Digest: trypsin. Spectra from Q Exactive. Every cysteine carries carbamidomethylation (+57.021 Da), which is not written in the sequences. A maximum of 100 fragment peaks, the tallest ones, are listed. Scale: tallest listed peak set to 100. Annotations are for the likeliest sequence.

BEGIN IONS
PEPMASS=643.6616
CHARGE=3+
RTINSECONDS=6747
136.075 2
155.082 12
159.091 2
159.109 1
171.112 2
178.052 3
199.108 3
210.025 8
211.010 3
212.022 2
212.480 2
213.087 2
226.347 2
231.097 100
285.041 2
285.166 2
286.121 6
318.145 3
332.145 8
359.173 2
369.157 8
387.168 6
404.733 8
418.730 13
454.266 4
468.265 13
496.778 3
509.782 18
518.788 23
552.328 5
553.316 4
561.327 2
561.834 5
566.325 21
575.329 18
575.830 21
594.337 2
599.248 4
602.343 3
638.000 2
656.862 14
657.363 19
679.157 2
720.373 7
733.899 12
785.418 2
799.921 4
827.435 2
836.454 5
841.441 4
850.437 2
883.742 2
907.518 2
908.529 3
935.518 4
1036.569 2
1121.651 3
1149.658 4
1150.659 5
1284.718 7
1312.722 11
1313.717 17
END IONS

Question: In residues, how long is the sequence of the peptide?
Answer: Residues: 18.

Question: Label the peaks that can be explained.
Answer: 136.075 -> imm Y | 155.082 -> internal-GP | 171.112 -> internal-LG | 199.108 -> internal-TP | 213.087 -> y2-H2O | 231.097 -> y2 | 285.166 -> b3 | 286.121 -> internal-PGM | 318.145 -> internal-YPG | 332.145 -> y3 | 387.168 -> internal-PGMT | 418.730 -> b8^2 | 468.265 -> b9^2 | 509.782 -> b10-H2O^2 | 518.788 -> b10^2 | 566.325 -> b11-H2O^2 | 575.329 -> b11^2 | 575.830 -> b11^2 13C | 599.248 -> y6-H2O | 602.343 -> b6 | 656.862 -> b12^2 | 657.363 -> b12^2 13C | 733.899 -> b14^2 | 836.454 -> b8 | 935.518 -> b9 | 1036.569 -> b10 | 1121.651 -> a11 | 1149.658 -> b11 | 1150.659 -> b11 13C | 1284.718 -> a12 | 1312.722 -> b12 | 1313.717 -> b12 13C

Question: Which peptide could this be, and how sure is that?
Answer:
1. AGRFLGPHVTLYPGMTPD | 0.99

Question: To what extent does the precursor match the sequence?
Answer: The m/z calculates to 643.6611, so the error is +0.8 ppm.